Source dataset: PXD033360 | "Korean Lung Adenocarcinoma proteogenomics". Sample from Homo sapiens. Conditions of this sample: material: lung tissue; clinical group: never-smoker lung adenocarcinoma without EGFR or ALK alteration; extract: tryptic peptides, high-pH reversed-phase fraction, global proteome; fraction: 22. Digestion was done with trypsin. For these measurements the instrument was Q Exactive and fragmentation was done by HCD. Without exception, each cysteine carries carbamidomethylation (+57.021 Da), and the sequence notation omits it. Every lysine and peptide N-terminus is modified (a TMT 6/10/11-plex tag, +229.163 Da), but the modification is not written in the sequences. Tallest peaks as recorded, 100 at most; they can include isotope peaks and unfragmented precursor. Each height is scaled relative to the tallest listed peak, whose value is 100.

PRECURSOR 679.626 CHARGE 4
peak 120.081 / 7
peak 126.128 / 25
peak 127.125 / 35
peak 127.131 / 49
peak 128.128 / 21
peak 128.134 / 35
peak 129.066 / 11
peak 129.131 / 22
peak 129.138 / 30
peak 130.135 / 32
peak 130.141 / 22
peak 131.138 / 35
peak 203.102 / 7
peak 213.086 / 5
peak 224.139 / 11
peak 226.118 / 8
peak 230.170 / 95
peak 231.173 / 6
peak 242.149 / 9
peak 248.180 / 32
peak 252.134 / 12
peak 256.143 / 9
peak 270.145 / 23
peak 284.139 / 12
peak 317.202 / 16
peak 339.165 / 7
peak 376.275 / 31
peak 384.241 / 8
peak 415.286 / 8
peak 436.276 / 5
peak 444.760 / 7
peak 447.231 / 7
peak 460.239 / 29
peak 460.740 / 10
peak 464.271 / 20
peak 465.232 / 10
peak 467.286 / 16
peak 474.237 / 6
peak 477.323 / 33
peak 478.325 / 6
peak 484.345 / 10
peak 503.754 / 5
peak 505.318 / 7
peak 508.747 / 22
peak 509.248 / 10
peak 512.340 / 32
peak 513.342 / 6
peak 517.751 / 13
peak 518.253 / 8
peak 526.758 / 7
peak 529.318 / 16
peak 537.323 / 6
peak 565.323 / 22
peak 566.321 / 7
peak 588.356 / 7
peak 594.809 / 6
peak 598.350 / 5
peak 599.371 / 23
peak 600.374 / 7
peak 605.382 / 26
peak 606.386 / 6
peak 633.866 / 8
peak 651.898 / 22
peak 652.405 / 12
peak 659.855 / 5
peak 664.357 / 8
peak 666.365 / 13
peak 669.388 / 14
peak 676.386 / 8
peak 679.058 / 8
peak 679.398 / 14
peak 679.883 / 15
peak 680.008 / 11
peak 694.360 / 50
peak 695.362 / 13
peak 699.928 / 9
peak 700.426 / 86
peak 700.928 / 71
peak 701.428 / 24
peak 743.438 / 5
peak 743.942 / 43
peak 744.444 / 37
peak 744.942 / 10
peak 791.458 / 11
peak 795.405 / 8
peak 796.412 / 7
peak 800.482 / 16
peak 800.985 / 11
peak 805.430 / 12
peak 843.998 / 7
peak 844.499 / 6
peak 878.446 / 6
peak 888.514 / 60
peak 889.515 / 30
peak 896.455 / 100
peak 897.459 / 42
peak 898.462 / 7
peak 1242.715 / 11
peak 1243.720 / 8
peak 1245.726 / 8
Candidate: SFTETM(+15.99)SSLSPGKPWQTK
Reliability: highly likely
PTMs: oxidation on M6
Calculated monoisotopic mass: 2714.4558 Da
Intensity explained: 68%
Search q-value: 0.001
Protein: MYG1 exonuclease (MYG1, Q9HB07)
Taxon: Homo sapiens
Neutral mass: 2714.475 Da
Peak labels: 230.170 is tag ion, 700.426 is y8++, 700.928 is y8++ isotope, 888.514 is y5, 694.360 is b4, 127.131 is reporter ion, 743.942 is y9++, 744.444 is y9++ isotope, 127.125 is reporter ion, 128.134 is reporter ion, 131.138 is reporter ion, 477.323 is y2, 512.340 is int(PGK), 130.135 is reporter ion, 376.275 is y1, 129.138 is reporter ion, 889.515 is y5 isotope, 605.382 is y3, 126.128 is reporter ion, 701.428 is y8++ 2nd isotope, 599.371 is int(SPGK), 130.141 is reporter ion, 129.131 is reporter ion, 565.323 is b3, 651.898 is y7++, 128.128 is reporter ion, 464.271 is b2, 800.482 is y10++, 467.286 is y8+++, 317.202 is b1, 666.365 is a4, 695.362 is b4 isotope, 652.405 is y7++ isotope, 284.139 is int(PW), 791.458 is y4, 800.985 is y10++ isotope, 744.942 is y9++ 2nd isotope, 256.143 is int(PW-CO), 415.286 is int(GK), 795.405 is b5, 796.412 is b5 isotope, 588.356 is y3-NH3, 843.998 is y11++, 444.760 is y5++, 120.081 is immonium F, 600.374 is int(SPGK) isotope, 566.321 is b3 isotope, 513.342 is int(PGK) isotope, 606.386 is y3 isotope, 878.446 is b6-CH4SO, 844.499 is y11++ isotope, 478.325 is y2 isotope, 231.173 is tag ion isotope, 537.323 is a3, 436.276 is a2